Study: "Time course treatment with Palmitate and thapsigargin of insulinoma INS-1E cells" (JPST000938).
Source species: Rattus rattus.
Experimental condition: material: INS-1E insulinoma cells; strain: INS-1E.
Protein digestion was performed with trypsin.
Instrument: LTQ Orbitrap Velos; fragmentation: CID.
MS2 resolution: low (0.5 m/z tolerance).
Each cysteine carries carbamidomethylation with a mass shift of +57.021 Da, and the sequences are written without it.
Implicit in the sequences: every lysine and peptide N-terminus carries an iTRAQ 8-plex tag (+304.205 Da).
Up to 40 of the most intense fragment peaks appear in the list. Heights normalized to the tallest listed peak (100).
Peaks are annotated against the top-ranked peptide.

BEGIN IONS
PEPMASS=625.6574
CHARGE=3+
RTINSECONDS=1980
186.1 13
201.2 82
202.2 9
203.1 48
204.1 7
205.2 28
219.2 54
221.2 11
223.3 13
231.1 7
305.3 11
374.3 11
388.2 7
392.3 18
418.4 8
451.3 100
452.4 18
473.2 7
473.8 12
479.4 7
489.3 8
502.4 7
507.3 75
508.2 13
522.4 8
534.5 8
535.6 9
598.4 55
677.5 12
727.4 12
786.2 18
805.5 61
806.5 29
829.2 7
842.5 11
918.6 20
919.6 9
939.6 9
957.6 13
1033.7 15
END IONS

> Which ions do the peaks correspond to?
451.3 y1 | 598.4 y2 | 727.4 y3 | 842.5 y4 | 957.6 y5 | 392.3 b1 | 507.3 b2 | 677.5 b4 | 805.5 b5 | 918.6 b6 | 1033.7 b7 | 939.6 y5-H2O | 489.3 b2-H2O | 452.4 y1 iso1 | 508.2 b2 iso1 | 806.5 b5 iso1 | 919.6 b6 iso1

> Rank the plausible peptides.
SDLGQLDDEM[Oxidation]K
Match confidence: 99%

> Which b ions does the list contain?
b1, b2, b4, b5, b6 and b7.

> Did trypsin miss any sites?
None.

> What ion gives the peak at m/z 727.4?
m/z 727.4 corresponds to y3, i.e. the last 3 residues (EMK), charge 1+.

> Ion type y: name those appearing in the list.
y1, y2, y3, y4 and y5.